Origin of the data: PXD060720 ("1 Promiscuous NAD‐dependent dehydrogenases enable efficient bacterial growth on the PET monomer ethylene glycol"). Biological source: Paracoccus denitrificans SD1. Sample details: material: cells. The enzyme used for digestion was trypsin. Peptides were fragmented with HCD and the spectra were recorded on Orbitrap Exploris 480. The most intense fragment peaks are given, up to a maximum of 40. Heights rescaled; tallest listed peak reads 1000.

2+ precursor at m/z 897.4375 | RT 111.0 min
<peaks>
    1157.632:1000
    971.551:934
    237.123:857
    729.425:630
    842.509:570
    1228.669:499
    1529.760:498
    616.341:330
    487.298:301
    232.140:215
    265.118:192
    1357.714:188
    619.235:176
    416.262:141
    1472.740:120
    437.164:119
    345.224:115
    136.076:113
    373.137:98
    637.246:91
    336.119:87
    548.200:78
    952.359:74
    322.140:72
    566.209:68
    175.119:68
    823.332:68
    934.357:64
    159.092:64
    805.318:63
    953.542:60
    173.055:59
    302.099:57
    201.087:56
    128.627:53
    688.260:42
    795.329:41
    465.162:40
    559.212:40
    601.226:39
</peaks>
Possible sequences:
- TYGDEAWEILEAAIGR | 0.99
Modified residues: none; Molecular formula: C80H120N20O27; Monoisotopic mass: 1792.8632 Da; Backbone bonds with an ion: 14 of 15; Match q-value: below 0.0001; Protein match: TRAP dicarboxylate transporter, DctP subunit (Pden_4817, A1BBI4); Residues whose order the peaks leave open: T1-Y2
Annotated peaks: imm(Y) at 136.08, imm(W) at 159.09, int(GD) at 173.06, y1+ at 175.12, int(EA) at 201.09, y2+ at 232.14, a2+ at 237.12, b2+ at 265.12, int(GDE) at 302.10, b3+ at 322.14, int(YGD) at 336.12, y3+ at 345.22, int(GDEA) at 373.14, y4+ at 416.26, b4+ at 437.16, int(YGDE) at 465.16, y5+ at 487.30, b5-H2O+ at 548.20, b5+ at 566.21, y6+ at 616.34, b6-H2O+ at 619.24, b6+ at 637.25, y7+ at 729.43, a7+ at 795.33, b7-H2O+ at 805.32, b7+ at 823.33, y8+ at 842.51, b8-H2O+ at 934.36, b8+ at 952.36, y9-H2O+ at 953.54, y9+ at 971.55, y10+ at 1157.63, y11+ at 1228.67, y12+ at 1357.71, y13+ at 1472.74, y14+ at 1529.76